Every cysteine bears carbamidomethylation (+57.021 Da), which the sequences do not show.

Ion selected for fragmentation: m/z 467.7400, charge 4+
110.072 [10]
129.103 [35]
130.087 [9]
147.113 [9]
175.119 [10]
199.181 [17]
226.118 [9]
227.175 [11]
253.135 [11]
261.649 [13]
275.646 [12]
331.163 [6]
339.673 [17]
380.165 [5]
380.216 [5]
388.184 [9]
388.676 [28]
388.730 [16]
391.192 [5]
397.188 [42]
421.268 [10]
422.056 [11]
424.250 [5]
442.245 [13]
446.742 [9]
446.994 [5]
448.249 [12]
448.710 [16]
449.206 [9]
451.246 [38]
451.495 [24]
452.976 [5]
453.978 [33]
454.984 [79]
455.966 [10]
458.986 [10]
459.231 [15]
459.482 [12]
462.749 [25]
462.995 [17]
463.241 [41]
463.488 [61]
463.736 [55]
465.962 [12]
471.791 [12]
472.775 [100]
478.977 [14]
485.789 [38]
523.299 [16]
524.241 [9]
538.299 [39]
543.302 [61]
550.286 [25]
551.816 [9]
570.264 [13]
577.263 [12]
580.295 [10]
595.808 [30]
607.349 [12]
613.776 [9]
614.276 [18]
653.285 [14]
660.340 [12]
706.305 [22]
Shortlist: {"QRQHQDMPAPRPPGPR": "99%"}
Elemental formula: C78H126N30O22S
Calculated mass: 1866.9384 Da
Error: -4.0 ppm
Share of listed intensity explained: 41%
Bonds covered: 8 of 15
Protein match: Protein sel-1 homolog 1 (SEL1L, Q9UBV2)
Residues: 763-778
Observed mass: 1866.931 Da
Peak assignments: 110.072 imm H, 175.119 y1, 275.646 b4^2, 331.163 b5-NH3^2, 339.673 b5^2, 380.216 y7-NH3^2, 388.184 b6-H2O^2, 388.676 b6-NH3^2, 388.730 y7^2, 397.188 b6^2, 424.250 y8^2, 463.241 precursor-H2O^4, 463.488 precursor-NH3^4, 463.736 precursor-NH3^4 13C, 472.775 y9^2, 523.299 y5, 538.299 y10^2, 550.286 b4, 595.808 y11^2

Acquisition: Organism(s): Homo sapiens. Proteins were subjected to digestion with trypsin. Fragmentation by HCD.